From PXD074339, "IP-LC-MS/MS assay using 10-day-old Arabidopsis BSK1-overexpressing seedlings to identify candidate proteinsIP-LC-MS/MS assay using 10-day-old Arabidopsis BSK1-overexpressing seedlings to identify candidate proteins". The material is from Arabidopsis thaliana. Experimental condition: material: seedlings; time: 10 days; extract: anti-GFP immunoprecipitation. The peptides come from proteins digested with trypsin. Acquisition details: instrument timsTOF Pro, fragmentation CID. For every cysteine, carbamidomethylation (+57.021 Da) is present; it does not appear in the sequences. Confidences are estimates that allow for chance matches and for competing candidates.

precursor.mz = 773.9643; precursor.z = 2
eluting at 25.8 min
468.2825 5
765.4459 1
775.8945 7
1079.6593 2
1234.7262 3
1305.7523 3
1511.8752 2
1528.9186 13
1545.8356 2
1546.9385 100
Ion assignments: 468.2825 (y3 +HRR), 1305.7523 (y12), 1079.6593 (b11), 765.4459 (precursor-NH3²⁺)
Peptide call: KLAPTIGIAVDHRR
Confidence: tentative
Observed mass: 1545.914 Da